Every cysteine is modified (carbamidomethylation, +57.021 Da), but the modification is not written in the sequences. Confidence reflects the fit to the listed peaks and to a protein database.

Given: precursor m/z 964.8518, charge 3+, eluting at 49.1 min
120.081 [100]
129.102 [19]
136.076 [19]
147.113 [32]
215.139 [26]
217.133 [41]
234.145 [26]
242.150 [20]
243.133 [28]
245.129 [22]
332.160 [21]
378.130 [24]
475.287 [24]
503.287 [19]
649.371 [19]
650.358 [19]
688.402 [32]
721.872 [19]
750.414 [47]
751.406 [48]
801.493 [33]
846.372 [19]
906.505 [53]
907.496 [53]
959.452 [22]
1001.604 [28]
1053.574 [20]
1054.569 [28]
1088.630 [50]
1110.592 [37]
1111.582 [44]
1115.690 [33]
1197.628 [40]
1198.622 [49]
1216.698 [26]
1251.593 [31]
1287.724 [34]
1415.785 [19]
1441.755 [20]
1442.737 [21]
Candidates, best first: {"ELMGIAGSSYLEIIQAQSSLLNVQLSK": "90%"}
Formula: C127H214N32O42S
Theoretical neutral mass: 2891.5314 Da
Precursor mass error: +0.7 ppm
Backbone bonds with an ion: 12 of 26
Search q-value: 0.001
Order not fixed by the main ion series: E1-L2, M3-E12, S19-L20, N22-V23, Q24-L25
Labelled peaks: 147.113 -> y1+ | 234.145 -> y2+ | 475.287 -> y4+ | 688.402 -> y6+ | 801.493 -> y7+ | 1001.604 -> y9+ | 1088.630 -> y10+ | 1216.698 -> y11+ | 1287.724 -> y12+ | 1415.785 -> y13+ | 243.133 -> b2+ | 1251.593 -> b12+ | 129.102 -> y1-H2O+ | 215.139 -> a2+ | 242.150 -> GIA internal | 136.076 -> immonium Y

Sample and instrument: Digestion protease: trypsin. Fragmentation was carried out by HCD, with Q Exactive HF as the instrument.